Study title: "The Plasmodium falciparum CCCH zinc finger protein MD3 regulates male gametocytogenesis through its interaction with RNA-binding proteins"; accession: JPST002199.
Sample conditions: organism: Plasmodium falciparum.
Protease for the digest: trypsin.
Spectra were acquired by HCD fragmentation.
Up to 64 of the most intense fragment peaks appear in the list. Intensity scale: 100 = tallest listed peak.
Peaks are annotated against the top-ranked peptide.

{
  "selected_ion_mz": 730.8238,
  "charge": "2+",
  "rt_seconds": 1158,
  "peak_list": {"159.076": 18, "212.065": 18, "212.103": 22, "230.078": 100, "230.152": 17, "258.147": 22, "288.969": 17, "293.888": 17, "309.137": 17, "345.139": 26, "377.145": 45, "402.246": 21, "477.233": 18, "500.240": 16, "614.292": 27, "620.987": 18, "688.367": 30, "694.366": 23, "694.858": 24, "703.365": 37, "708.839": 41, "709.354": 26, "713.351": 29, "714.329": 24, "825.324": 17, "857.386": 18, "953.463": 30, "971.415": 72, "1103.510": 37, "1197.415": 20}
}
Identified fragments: y5 = 614.29, y7 +DQ = 857.39, y8 +N = 971.42, b2 +DN = 230.08, b3 +F = 377.15, b2-H2O = 212.07
Match: DNFLNDQSNEHK (0.90)
Modified residues: none
Formula: C60H89N19O24
Calculated mass: 1459.6328 Da
Mass error: +0.2 ppm
Observed mass: 1459.633 Da
Order taken from the database: D1-N2, D6-Q7, S8-K12